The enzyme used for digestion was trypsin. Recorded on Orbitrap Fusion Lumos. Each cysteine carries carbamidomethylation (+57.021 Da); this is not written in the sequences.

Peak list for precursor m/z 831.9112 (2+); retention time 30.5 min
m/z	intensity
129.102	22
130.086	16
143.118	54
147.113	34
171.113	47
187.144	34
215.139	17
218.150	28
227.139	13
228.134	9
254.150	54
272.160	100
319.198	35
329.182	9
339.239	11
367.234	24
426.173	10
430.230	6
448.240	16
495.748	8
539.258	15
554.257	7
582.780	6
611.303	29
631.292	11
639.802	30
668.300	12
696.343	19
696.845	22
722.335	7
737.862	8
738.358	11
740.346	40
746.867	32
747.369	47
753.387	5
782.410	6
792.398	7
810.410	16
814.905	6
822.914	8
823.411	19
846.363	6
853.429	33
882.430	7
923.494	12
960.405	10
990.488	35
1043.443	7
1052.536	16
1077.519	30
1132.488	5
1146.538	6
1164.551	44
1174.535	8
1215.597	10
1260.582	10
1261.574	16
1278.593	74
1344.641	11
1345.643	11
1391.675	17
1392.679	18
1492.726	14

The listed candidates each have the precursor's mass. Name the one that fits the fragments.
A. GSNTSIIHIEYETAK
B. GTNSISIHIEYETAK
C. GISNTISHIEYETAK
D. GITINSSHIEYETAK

Answer: D, GITINSSHIEYETAK.

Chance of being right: 0.90
Peak assignments: 129.10 -> y1-H2O, 130.09 -> y1-NH3, 143.12 -> a2, 147.11 -> y1, 171.11 -> b2, 187.14 -> internal-IT-CO, 215.14 -> internal-IT, 218.15 -> y2, 228.13 -> internal-IN, 254.15 -> b3-H2O, 272.16 -> b3, 319.20 -> y3, 329.18 -> internal-TIN, 367.23 -> b4-H2O, 426.17 -> internal-NSSH, 430.23 -> y4-H2O, 448.24 -> y4, 495.75 -> y8++, 539.26 -> y9++, 582.78 -> y10++, 611.30 -> y5, 631.29 -> y11-NH3++, 639.80 -> y11++, 696.34 -> y12++, 696.85 -> y12++ isotope, 722.34 -> y6-H2O, 737.86 -> y13-H2O++, 738.36 -> y13-NH3++, 740.35 -> y6, 746.87 -> y13++, 747.37 -> y13++ isotope, 782.41 -> a8, 792.40 -> b8-H2O, 810.41 -> b8, 822.91 -> precursor-H2O++, 823.41 -> precursor-NH3++, 853.43 -> y7, 923.49 -> b9, 990.49 -> y8, 1052.54 -> b10, 1077.52 -> y9, 1146.54 -> y10-H2O, 1164.55 -> y10, 1215.60 -> b11, 1260.58 -> y11-H2O, 1261.57 -> y11-NH3, 1278.59 -> y11, 1344.64 -> b12, 1345.64 -> b12 isotope, 1391.68 -> y12, 1392.68 -> y12 isotope, 1492.73 -> y13